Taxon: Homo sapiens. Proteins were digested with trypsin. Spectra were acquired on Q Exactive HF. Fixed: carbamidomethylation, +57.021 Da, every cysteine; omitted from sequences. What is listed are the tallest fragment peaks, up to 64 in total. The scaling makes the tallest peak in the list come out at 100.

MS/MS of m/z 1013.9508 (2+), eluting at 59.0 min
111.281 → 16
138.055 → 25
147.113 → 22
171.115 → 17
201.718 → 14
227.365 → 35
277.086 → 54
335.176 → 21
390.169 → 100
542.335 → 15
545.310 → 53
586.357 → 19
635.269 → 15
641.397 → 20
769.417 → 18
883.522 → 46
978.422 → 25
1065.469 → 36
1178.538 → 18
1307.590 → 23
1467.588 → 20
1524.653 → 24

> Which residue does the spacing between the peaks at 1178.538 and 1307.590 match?
Gap of 129.052 observed, consistent with residue mass 129.043 for glutamate (E).

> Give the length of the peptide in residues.
It contains 18 residues.

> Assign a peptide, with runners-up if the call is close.
M[Oxidation]ELLGCELSGCSEPLGMK (99%)

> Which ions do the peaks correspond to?
147.113 [y1+] | 277.086 [b2+] | 335.176 [y3+] | 390.169 [b3+] | 545.310 [y5+] | 978.422 [y9+] | 1065.469 [y10+] | 1178.538 [y11+] | 1307.590 [y12+] | 1524.653 [y14+]

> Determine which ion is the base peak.
m/z 390.169, ion b3+, the first 3 residues (MEL), charge 1+.

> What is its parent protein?
EGF-like repeat and discoidin I-like domain-containing protein 3 (EDIL3, O43854), residues 309 to 326.

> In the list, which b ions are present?
b2 and b3.

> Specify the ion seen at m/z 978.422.
The annotation at m/z 978.422 is y9+, which stands for the last 9 residues (GCSEPLGMK), charge 1+.